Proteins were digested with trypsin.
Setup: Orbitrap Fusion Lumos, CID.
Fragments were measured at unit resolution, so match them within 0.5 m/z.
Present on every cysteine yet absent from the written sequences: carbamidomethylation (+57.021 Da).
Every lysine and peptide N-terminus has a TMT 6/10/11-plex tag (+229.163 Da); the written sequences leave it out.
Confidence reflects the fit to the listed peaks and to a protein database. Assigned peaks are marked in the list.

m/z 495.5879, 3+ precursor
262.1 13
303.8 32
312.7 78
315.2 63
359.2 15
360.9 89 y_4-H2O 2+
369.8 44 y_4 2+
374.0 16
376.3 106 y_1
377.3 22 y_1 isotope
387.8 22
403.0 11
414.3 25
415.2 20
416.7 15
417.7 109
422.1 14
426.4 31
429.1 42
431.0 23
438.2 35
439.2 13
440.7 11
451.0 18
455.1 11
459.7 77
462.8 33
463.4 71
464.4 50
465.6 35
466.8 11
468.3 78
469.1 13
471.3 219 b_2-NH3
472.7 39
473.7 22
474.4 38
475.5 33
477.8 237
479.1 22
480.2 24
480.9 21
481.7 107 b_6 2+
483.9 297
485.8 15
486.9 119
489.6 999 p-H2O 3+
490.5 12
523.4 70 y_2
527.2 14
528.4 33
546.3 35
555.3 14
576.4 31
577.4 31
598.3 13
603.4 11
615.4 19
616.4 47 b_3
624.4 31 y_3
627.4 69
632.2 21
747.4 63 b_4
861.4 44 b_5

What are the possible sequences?
EEQMNTM[+15.9949]K (confident, 99%)

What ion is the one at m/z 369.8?
The ion observed at m/z 369.8 is y_4 2+. It represents the last 4 residues (NTMK), charge 2+.